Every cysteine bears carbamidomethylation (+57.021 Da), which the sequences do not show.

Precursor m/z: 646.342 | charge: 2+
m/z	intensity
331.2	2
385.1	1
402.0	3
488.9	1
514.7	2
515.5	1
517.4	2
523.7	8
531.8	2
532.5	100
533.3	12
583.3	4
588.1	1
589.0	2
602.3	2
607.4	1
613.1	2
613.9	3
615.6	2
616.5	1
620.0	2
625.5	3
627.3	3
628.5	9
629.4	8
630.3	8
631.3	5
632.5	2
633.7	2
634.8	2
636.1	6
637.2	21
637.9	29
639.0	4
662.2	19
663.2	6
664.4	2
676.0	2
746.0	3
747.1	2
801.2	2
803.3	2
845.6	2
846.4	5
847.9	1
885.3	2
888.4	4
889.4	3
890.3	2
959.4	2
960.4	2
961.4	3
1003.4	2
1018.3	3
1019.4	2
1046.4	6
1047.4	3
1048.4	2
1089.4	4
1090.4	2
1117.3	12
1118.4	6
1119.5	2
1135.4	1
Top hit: VESASRPYAGVR
Confidence: very high, 99%
Competing matches: -
Chemical formula: C55H90N18O18; Theoretical neutral mass: 1290.6680 Da; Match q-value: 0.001; From protein: CsgG/HfaB family protein (C0Q88_08705, A0A2A4A9R8); Precursor neutral mass: 1290.669 Da; Order not fixed by the main ion series: V1-E2, S3-R6, P7-Y8
Interpreted peaks: 402.0 is y(4) | 532.5 is y(10)++ | 613.1 is b(6)-NH3 | 637.2 is precursor-H2O++ | 662.2 is y(6) | 663.2 is y(6) M+1 | 888.4 is y(8)-NH3 | 889.4 is y(8)-NH3 M+1 | 961.4 is b(9) | 1018.3 is b(10) | 1019.4 is b(10) M+1 | 1046.4 is y(10)-NH3 | 1047.4 is y(10)-NH3 M+1 | 1089.4 is a(11) | 1117.3 is b(11) | 1118.4 is b(11) M+1

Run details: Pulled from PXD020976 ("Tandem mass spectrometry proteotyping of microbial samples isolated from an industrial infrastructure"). Digestion was done with trypsin. Data acquired on LTQ Orbitrap. Fragment tolerance: 0.5 m/z.